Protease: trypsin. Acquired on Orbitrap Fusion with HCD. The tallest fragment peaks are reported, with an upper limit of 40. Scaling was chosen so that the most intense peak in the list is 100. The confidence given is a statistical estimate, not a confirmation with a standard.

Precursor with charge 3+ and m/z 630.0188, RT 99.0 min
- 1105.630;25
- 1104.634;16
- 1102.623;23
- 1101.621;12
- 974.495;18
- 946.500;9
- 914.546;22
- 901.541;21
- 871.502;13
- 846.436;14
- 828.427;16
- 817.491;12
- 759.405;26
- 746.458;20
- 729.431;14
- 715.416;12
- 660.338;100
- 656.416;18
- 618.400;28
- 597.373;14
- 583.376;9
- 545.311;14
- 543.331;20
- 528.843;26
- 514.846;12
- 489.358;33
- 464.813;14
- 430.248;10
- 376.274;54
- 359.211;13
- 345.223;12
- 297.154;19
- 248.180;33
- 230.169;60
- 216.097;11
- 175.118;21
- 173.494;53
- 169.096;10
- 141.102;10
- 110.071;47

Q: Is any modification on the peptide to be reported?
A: Yes, this peptide has a TMT 6/10/11-plex tag on the N-terminus and a TMT 6/10/11-plex tag on K13.

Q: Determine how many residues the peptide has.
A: 13 amino acid residues.

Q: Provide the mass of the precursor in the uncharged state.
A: Mass (neutral) 1887.035 Da, computed as (m/z − 1.00728) × 3.

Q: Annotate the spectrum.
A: int(PA-CO) = 141.102; int(PA) = 169.096; int(SQ) = 216.097; tag ion = 230.169; int(QPA) = 297.154; y1 = 376.274; y2 = 489.358; b3 = 545.311; y3 = 618.400; b4 = 660.338; y4-NH3 = 729.431; y4 = 746.458; b5 = 759.405; y5 = 817.491; b6-H2O = 828.427; b6 = 846.436; y6 = 914.546; a7 = 946.500; b7 = 974.495

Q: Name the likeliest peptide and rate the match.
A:
- (+229.16)-SLDDVSQPAQELK(+229.16): confident, 99%
Probable second peptide in the scan: (+229.16)-EALISQLTR, charge 2, m/z 630.38; its peaks: y1 = 175.118; b2 = 430.248; b3 = 543.331; b4 = 656.416; b6 = 871.502; y8 = 901.541